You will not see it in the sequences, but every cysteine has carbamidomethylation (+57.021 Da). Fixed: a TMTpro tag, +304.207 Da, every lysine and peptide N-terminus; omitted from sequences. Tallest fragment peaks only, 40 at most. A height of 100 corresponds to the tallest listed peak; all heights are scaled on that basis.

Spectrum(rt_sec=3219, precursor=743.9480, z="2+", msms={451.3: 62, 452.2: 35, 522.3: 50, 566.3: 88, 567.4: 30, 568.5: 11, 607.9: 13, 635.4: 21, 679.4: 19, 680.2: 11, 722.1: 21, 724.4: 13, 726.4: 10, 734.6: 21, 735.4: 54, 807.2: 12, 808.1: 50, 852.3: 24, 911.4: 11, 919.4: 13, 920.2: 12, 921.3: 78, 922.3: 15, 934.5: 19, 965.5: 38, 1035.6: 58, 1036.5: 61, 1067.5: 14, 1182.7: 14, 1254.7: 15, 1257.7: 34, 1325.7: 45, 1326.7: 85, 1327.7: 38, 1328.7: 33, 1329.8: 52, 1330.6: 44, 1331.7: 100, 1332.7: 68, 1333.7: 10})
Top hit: FTGNQIAK
Conf.: 0.99
Molecular formula: C55[13C]14H113N13[15N]4O18; Theoretical neutral mass: 1485.8801 Da; Precursor error: +0.9 ppm; Explained intensity: 23%; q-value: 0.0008; Taxon: Mus musculus
Peak identities:
m/z 451.3: y1
m/z 522.3: y2
m/z 635.4: y3
m/z 724.4: b4
m/z 934.5: y6
m/z 965.5: b6
m/z 1035.6: y7
m/z 1036.5: b7

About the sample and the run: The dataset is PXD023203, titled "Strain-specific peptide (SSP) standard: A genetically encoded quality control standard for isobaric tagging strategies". Sample species: Mus musculus. Mouse liver proteins digested with trypsin, peptides labelled with TMTpro 16-plex, pooled 1:1 across channels, C18 SPE; Orbitrap Eclipse LC-MS with hrMS2, SPS-MS3 or RTS-MS3 acquisition, with or without FAIMS. Sample details: material: liver; mixed channels: liver from 8 mouse strains (129S1/SvImJ, A/J, C57BL/6J, CAST/EiJ, NOD/ShiLtJ, NZO/HlLtJ, PWK/PhJ, WSB/EiJ). Digest: trypsin. Mass spectrometer Orbitrap Eclipse, fragmentation CID. Low-resolution MS/MS; allow 0.5 m/z on fragment masses.